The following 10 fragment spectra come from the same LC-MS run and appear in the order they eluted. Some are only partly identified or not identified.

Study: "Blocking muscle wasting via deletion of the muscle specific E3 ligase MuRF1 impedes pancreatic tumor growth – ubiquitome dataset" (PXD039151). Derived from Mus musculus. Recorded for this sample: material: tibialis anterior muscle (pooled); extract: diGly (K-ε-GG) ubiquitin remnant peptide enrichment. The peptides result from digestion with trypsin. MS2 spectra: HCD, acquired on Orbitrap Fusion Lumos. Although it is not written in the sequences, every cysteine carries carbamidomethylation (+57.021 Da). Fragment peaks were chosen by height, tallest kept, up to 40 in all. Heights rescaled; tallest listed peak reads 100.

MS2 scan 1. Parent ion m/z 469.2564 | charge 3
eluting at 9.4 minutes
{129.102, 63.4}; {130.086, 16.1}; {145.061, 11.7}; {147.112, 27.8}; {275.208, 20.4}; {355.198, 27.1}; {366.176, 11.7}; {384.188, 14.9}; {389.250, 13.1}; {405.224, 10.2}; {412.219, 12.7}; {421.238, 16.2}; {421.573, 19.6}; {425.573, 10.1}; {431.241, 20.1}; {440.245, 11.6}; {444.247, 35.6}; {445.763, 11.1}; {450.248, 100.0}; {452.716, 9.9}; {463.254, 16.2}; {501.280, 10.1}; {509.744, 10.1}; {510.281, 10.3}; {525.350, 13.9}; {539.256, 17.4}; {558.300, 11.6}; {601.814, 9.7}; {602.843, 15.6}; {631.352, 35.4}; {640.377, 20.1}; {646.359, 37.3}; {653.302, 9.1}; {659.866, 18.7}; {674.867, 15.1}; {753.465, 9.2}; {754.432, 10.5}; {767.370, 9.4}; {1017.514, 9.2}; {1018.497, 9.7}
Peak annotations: 147.112 is y1, 275.208 is y2, 525.350 is y4, 640.377 is y5, 753.465 is y6, 445.763 is y7²⁺, 510.281 is y8²⁺, 631.352 is y9²⁺, 421.238 is y9³⁺, 659.866 is y10²⁺, 440.245 is y10³⁺, 145.061 is b2, 653.302 is b5, 509.744 is b8²⁺, 129.102 is y1-H2O, 130.086 is y1-NH3, 501.280 is y8-H2O²⁺, 463.254 is p-H2O³⁺, 366.176 is int. HID, 421.573 is y9³⁺+i
Sequences that fit:
* SGK(+114.04)EHIDHIKK: almost certain
Protein's organism: Mus musculus

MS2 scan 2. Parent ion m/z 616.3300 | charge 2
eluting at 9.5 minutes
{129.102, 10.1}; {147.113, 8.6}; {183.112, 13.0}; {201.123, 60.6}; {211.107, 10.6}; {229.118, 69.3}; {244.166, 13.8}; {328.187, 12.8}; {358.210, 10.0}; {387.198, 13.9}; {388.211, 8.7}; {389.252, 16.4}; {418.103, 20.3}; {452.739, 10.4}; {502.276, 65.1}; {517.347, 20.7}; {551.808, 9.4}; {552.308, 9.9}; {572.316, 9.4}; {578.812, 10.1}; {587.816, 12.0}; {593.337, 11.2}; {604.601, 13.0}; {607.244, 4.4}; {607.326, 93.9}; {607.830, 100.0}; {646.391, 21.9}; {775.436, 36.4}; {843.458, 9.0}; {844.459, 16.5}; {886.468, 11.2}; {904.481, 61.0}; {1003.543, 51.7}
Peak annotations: 147.113 is y1, 389.252 is y2, 517.347 is y3, 646.391 is y4, 775.436 is y5, 904.481 is y6, 452.739 is y6²⁺, 1003.543 is y7, 502.276 is y7²⁺, 551.808 is y8²⁺, 229.118 is b2, 328.187 is b3, 129.102 is y1-H2O, 886.468 is y6-H2O, 211.107 is b2-H2O, 201.123 is a2, 607.326 is p-H2O²⁺, 552.308 is y8²⁺+i, 607.830 is p-H2O²⁺+i
Sequences that fit:
* EVVEEEKK(+114.04)K: highly likely
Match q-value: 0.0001
Protein's organism: Mus musculus

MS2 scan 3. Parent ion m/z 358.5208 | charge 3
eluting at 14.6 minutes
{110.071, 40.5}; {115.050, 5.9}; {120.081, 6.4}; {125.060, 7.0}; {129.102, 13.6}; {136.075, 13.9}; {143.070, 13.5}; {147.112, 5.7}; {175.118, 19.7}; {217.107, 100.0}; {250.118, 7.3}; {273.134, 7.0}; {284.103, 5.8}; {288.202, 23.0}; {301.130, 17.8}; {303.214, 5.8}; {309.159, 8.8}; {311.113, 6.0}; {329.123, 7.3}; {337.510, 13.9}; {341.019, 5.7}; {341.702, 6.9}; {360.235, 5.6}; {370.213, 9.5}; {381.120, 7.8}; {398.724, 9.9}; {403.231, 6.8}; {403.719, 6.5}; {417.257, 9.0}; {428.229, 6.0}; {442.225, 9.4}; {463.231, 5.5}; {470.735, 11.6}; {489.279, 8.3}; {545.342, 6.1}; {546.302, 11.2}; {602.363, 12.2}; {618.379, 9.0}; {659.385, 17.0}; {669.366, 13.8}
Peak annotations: 175.118 is y1, 417.257 is y2, 546.302 is y3, 659.385 is y4, 398.724 is y5²⁺, 250.118 is a2, 110.071 is Imm-H, 136.075 is Imm-Y
Sequences that fit:
* NYHIEK(+114.04)R: almost certain
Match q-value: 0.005
Protein's organism: Mus musculus

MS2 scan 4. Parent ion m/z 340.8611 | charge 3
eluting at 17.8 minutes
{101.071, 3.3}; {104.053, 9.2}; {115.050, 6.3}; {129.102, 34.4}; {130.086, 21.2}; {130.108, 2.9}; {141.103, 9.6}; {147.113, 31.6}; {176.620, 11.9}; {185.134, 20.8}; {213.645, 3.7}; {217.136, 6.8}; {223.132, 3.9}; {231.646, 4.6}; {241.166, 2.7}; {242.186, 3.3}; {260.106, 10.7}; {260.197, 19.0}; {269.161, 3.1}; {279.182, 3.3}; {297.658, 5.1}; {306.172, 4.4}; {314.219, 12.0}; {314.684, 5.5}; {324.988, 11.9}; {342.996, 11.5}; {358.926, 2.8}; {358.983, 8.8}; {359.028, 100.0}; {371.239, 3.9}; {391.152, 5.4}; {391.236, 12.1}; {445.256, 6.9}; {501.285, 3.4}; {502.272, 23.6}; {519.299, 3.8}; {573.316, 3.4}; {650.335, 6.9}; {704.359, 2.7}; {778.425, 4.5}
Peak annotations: 147.113 is y1, 260.197 is y2, 391.236 is y3, 519.299 is y4, 650.335 is y5, 778.425 is y6, 371.239 is b2, 502.272 is b3, 129.102 is y1-H2O, 130.086 is y1-NH3, 242.186 is y2-H2O, 501.285 is y4-H2O, 101.071 is Imm-Q, 104.053 is Imm-M
Sequences that fit:
* K(+114.04)KMQMLK: highly likely
* KK(+114.04)MQMLK: less likely
The site of the modification is ambiguous.

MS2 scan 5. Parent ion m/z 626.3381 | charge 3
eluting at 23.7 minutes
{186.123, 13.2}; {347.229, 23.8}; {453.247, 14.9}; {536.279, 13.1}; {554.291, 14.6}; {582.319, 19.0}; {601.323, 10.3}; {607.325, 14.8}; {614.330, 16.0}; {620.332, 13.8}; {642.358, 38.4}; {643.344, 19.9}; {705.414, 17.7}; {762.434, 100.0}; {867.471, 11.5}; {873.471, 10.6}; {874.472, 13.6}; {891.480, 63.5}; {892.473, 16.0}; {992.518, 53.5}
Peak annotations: 347.229 is y3, 705.414 is y7, 762.434 is y8, 891.480 is y9, 992.518 is y10, 874.472 is y17²⁺, 643.344 is b7, 873.471 is y9-H2O, 453.247 is b5-H2O, 554.291 is b6-H2O, 867.471 is b8-H2O, 620.332 is p-H2O³⁺, 186.123 is int. GK
Sequences that fit:
* EGGKVTAK(+114.04)TEGGTTVTVK: highly likely
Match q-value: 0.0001
Protein's organism: Mus musculus

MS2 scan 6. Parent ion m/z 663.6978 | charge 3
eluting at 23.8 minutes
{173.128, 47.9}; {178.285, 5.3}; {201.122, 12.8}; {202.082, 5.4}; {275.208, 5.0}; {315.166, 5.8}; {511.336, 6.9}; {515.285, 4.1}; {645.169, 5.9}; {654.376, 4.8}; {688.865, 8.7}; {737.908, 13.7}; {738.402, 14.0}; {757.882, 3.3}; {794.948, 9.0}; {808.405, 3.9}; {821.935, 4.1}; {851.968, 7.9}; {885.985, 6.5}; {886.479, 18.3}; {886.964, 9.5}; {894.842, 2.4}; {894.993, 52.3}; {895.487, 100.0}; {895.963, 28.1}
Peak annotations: 275.208 is y2, 511.336 is y4, 737.908 is y12²⁺, 894.993 is y15²⁺, 201.122 is b2, 515.285 is b5, 808.405 is b14²⁺, 885.985 is y15-H2O²⁺, 886.479 is y15-NH3²⁺, 173.128 is a2, 202.082 is int. SN, 315.166 is int. SNL, 895.487 is y15²⁺+i
Sequences that fit:
* TVSNLVSENKYKDHVKK: highly likely
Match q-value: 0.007
Protein's organism: Mus musculus

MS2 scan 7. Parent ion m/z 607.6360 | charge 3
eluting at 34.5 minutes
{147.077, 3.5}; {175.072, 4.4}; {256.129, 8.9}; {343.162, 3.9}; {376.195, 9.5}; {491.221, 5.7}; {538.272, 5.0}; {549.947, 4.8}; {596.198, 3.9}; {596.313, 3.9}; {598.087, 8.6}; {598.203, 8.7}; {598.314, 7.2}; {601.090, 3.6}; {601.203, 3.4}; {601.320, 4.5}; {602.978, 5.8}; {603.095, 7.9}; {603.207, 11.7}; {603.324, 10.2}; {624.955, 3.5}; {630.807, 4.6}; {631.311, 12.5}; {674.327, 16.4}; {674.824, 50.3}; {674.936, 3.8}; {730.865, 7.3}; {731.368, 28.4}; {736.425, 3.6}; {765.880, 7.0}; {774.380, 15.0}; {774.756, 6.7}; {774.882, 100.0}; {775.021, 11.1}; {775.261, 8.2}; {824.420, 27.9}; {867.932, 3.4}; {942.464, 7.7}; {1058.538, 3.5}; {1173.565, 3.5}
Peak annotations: 376.195 is y4, 491.221 is y5, 630.807 is y11²⁺, 674.327 is y12²⁺, 730.865 is y13²⁺, 774.380 is y14²⁺, 175.072 is b2, 256.129 is b3-H2O, 343.162 is b4-H2O, 147.077 is a2
Sequences that fit:
* SSVSLSWSRPKDDGGSR: highly likely
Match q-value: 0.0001
Protein's organism: Mus musculus

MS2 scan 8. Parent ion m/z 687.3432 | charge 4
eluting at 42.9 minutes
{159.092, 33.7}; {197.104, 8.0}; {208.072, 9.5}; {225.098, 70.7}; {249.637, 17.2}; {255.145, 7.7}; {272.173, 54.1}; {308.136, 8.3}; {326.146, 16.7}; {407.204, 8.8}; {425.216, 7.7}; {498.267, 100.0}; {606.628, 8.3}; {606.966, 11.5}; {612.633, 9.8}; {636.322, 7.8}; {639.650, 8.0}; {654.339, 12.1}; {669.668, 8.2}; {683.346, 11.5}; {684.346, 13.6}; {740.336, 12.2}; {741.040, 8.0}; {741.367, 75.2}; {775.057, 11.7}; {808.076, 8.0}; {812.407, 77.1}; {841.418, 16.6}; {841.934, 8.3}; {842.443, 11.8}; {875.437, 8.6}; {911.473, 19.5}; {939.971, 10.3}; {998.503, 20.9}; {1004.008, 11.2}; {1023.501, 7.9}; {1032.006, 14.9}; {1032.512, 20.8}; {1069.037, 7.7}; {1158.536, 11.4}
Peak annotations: 272.173 is y2, 498.267 is y4, 249.637 is y4²⁺, 684.346 is y5, 741.367 is y6, 812.407 is y7, 911.473 is y8, 998.503 is y9, 1158.536 is y10, 875.437 is y15²⁺, 939.971 is y16²⁺, 1004.008 is y17²⁺, 841.418 is y21³⁺, 225.098 is b2, 326.146 is b3, 425.216 is b4, 740.336 is b6, 612.633 is b15³⁺, 1032.006 is b18²⁺, 255.145 is y2-NH3, 308.136 is b3-H2O, 407.204 is b4-H2O, 1023.501 is b18-NH3²⁺, 197.104 is a2, 159.092 is Imm-W, 1032.512 is b18²⁺+i
Sequences that fit:
* SHTVWEKENVKLHCSVAGWPEPR: almost certain
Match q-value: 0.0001
Protein's organism: Mus musculus

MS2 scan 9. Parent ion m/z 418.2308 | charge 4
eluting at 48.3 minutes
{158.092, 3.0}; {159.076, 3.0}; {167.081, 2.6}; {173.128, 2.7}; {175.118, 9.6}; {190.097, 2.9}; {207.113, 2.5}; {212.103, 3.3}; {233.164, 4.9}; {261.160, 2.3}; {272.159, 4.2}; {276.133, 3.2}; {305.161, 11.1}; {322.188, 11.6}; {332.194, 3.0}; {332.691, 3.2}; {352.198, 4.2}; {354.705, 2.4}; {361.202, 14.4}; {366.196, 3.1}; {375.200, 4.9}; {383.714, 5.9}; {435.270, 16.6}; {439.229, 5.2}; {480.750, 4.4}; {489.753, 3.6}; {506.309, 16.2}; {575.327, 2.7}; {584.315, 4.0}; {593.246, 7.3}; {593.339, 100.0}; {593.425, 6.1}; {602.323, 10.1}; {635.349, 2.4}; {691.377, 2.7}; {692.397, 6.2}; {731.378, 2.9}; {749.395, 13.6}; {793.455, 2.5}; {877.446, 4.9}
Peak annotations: 175.118 is y1, 322.188 is y2, 435.270 is y3, 506.309 is y4, 593.339 is y5, 793.455 is y7, 602.323 is b5, 749.395 is b6, 375.200 is b6²⁺, 877.446 is b7, 439.229 is b7²⁺, 489.753 is b8²⁺, 158.092 is y1-NH3, 305.161 is y2-NH3, 575.327 is y5-H2O, 584.315 is b5-H2O, 731.378 is b6-H2O, 366.196 is b6-H2O²⁺, 480.750 is b8-H2O²⁺, 159.076 is int. SA, 233.164 is int. LF-CO, 261.160 is int. LF, 272.159 is int. SAL, 276.133 is int. FQ, 332.194 is int. ALF
Sequences that fit:
* KK(+114.04)GSSFQTVSALFR: more likely than not
* K(+114.04)KGSSFQTVSALFR: less likely
The site of the modification is ambiguous.

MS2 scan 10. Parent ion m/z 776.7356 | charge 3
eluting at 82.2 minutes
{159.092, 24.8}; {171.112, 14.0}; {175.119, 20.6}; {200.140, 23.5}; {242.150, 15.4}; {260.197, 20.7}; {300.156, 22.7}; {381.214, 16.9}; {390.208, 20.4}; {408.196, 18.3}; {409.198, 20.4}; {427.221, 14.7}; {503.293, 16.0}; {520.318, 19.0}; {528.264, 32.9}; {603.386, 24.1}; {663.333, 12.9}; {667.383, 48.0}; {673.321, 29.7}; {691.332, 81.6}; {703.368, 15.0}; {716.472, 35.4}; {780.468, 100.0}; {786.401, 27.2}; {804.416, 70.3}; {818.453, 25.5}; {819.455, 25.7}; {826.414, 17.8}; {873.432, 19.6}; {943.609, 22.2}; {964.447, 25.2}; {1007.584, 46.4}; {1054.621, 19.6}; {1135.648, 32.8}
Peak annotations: 260.197 is y2, 520.318 is y4, 667.383 is y5, 780.468 is y6, 1007.584 is y8, 1135.648 is y9, 819.455 is y13²⁺, 300.156 is b3, 528.264 is b5, 691.332 is b6, 804.416 is b7, 964.447 is b8, 503.293 is y4-NH3, 603.386 is y5-CH4SO, 716.472 is y6-CH4SO, 381.214 is b4-H2O, 673.321 is b6-H2O, 786.401 is b7-H2O, 171.112 is a2, 663.333 is a6, 408.196 is int. LFM(+15.99), 427.221 is int. PTVE, 703.368 is int. PTVEYI
Sequences that fit:
* TPTVEYICTQQNILFM(+15.99)LLK: almost certain
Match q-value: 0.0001
Protein's organism: Mus musculus